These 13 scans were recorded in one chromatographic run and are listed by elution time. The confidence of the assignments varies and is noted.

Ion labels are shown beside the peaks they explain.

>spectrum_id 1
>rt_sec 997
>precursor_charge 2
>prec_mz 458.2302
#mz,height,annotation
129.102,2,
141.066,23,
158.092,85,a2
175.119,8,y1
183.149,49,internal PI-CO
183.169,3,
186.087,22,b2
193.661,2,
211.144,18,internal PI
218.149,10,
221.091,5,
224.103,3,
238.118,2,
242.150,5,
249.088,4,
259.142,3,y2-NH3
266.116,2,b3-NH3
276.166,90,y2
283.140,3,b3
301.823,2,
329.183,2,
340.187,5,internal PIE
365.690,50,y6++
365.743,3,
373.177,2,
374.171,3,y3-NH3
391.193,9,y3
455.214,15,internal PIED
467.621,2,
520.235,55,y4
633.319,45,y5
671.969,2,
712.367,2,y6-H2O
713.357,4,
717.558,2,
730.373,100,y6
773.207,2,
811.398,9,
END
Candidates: {"NAPIEDTR": "very high, 99%"}
Molecular formula: C37H62N12O15
Order not fixed by the main ion series: N1-A2

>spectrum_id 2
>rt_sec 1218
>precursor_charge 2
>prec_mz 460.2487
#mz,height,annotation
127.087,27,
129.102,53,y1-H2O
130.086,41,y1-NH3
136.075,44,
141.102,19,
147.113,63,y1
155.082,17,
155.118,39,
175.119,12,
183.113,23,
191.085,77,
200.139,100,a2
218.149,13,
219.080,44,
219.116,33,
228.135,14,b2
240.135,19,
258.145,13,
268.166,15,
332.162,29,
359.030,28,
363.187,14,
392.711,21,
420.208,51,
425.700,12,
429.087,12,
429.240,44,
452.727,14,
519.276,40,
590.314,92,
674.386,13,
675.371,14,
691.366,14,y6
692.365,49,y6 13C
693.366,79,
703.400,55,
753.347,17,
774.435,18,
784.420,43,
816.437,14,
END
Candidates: {"NISEQSIK via the M+1 peak": "very low, 30%"}

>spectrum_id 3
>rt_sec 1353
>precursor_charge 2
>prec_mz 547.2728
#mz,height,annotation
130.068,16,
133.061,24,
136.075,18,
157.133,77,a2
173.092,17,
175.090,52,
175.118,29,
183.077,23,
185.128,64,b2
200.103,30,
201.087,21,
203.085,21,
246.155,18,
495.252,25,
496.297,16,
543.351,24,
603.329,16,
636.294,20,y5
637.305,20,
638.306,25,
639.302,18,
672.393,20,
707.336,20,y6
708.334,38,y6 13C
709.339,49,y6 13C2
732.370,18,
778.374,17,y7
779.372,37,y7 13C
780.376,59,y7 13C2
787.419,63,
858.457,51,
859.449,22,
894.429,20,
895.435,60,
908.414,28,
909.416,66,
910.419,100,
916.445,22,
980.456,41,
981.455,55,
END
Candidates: {"ALEAAM(+15.99)IDNK via the M+2 peak": "low, 40%"}

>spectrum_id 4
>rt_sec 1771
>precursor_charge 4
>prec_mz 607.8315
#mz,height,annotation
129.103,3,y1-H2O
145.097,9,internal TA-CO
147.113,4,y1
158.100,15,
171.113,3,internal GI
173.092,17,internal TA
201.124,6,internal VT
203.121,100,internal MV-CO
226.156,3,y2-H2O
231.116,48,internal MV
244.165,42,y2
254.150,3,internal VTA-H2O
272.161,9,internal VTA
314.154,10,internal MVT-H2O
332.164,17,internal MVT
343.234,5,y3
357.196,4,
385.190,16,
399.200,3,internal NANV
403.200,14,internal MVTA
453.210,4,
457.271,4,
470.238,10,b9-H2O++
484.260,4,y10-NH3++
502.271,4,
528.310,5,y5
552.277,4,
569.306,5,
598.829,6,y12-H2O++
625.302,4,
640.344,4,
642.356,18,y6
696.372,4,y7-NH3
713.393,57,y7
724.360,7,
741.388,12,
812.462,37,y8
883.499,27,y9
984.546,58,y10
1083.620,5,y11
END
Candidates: {"YEASGIAKHGAKMVTAVANANVPK via the M+1 peak": "high, 90%"}
Molecular formula: C106H175N31O32S
Order not fixed by the main ion series: Y1-M13, A20-N21

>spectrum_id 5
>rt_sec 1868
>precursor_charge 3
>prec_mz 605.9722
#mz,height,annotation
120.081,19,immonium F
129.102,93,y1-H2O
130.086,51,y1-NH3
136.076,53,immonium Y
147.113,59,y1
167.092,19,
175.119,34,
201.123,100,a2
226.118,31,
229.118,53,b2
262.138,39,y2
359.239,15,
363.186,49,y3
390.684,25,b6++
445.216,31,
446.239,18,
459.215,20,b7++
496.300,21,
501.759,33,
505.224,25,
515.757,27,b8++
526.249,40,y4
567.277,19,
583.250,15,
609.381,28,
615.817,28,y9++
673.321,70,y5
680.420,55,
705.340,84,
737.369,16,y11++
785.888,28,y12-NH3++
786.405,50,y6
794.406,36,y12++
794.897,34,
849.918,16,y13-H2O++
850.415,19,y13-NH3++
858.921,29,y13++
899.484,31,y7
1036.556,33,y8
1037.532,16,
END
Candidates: {"VENKDH(+57.02)HLIFYTDK": "low, 60%", "VENK(+57.02)DHHLIFYTDK": "very low, 10%"}
The peaks do not settle the modification site.

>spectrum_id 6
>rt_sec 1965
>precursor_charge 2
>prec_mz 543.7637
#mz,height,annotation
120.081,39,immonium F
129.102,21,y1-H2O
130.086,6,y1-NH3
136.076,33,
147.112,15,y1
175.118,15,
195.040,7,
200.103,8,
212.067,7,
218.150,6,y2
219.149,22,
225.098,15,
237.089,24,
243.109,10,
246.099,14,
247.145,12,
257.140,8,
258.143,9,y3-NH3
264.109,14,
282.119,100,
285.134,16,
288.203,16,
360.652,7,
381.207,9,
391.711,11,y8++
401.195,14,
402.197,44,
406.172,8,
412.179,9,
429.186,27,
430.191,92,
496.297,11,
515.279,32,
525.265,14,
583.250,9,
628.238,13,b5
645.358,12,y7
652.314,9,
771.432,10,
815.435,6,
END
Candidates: {"(+27.99)-EFHDALAGAK": "very low, 35%"}

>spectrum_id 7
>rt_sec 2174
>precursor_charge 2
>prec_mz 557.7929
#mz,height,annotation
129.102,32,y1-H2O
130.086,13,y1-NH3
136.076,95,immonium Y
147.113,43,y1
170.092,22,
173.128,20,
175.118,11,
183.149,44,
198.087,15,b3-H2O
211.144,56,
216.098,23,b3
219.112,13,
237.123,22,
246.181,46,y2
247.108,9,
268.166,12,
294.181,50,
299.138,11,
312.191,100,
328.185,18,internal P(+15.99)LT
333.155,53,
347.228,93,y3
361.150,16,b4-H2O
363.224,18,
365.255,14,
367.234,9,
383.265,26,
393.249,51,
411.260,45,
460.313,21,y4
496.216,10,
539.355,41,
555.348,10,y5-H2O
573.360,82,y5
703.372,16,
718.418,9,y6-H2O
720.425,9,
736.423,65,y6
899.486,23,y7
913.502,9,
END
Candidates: {"GGTYYP(+15.99)LTVK": "high, 90%"}
Molecular formula: C52H79N11O16
Order not fixed by the main ion series: G1-T3

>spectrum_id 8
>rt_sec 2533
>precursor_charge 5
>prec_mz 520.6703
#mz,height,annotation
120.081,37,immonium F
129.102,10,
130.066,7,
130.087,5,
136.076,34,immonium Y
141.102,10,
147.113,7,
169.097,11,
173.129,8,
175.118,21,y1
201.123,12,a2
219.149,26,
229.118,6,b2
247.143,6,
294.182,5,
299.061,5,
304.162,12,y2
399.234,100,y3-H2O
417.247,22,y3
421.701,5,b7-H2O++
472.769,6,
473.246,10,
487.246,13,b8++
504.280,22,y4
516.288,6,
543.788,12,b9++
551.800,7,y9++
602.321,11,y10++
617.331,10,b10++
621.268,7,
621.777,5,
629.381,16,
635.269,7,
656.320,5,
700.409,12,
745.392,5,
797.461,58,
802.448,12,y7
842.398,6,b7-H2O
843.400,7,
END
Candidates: {"VENKDHHLIFYTDK(+57.02)GQLSIER": "low, 60%", "VENKDHHLIFYTD(+57.02)KGQLSIER": "very low, 15%"}
The peaks do not settle the modification site.

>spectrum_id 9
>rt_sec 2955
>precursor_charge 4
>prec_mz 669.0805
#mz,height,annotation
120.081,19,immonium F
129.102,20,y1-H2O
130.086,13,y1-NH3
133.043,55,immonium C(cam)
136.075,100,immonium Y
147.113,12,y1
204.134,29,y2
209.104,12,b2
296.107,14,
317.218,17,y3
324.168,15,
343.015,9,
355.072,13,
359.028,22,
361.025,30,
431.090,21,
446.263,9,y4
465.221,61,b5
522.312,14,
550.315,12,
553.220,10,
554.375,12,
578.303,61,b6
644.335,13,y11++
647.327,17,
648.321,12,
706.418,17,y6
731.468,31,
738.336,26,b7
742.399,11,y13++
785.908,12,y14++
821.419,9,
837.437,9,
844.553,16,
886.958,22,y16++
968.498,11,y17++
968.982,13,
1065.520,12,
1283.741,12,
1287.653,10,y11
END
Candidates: {"HAQGAIC(+57.02)YTTSPVHTLDN(+0.98)FLELGK": "high, 95%"}
Molecular formula: C118H181N31O38S
Order not fixed by the main ion series: H1-A2, Q3-A5, P12-V13, H14-N18, F19-L20

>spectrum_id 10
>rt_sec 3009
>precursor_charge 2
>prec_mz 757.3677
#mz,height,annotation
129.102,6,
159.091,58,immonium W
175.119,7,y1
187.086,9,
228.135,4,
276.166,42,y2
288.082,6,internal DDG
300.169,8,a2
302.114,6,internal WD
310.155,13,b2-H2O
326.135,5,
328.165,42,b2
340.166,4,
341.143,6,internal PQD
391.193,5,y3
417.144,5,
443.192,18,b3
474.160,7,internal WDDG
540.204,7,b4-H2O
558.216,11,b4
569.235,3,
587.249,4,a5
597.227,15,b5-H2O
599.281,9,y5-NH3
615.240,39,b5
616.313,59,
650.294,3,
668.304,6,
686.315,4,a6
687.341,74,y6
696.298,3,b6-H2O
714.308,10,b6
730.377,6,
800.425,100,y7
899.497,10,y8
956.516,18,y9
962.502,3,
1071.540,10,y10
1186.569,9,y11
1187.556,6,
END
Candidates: {"(+27.99)-LWDDGVIAPQDTR": "high, 90%"}
Molecular formula: C66H100N18O23
Order not fixed by the main ion series: L1-W2, A8-Q10

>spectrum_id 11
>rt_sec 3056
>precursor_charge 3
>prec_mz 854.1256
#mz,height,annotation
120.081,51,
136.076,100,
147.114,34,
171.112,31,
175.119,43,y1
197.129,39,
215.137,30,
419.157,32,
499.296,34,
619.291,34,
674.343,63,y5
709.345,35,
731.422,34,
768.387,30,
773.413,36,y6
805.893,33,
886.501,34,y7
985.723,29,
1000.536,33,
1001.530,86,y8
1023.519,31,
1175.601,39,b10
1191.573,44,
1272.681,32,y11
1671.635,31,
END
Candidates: {"LQVEHPITEQITGIDLVQEQ(+0.98)IR": "low, 45%", "LQVEHPITEQITGIDLVQ(+0.98)EQIR": "low, 40%"}
The peaks do not settle the modification site.

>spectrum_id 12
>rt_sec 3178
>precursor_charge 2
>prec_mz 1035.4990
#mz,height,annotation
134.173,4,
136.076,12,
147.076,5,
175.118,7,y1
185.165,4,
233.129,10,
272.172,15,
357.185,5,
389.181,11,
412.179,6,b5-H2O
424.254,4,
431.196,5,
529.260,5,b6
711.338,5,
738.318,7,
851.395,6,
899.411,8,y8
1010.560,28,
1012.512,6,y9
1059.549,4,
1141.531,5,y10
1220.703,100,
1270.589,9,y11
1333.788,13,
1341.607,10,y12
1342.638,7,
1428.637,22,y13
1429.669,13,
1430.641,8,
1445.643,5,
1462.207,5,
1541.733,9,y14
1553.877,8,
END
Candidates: {"AATGEVISAEELGGAE(+14.02)VHC(+57.02)R": "very low, 35%"}

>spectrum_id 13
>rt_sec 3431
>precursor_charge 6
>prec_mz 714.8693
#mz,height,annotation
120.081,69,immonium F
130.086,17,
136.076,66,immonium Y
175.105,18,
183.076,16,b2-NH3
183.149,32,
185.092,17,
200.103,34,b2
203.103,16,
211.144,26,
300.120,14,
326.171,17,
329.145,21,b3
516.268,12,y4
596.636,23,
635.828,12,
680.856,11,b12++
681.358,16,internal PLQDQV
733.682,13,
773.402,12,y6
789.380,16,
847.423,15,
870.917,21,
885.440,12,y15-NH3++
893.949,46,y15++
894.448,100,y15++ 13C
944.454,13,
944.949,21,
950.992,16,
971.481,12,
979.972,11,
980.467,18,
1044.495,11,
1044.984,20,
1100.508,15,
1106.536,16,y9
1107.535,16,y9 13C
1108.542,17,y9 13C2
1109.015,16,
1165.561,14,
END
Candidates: {"AQEIALINHLPC(+57.02)IYLVDSGGAFLPLQDQVFADKEHFGR via the M+2 peak": "low, 60%"}

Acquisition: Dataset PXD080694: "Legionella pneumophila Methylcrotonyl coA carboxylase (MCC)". The study covers Legionella pneumophila subsp. pneumophila and Legionella pneumophila subsp. pneumophila str. Philadelphia 1. Sample details: strain: Philadelphia 1 (ATCC 33152); extract: StrepXT affinity purification, SDS-PAGE gel band. Peptides were generated by digestion with trypsin. Acquisition was done on Orbitrap Exploris 240.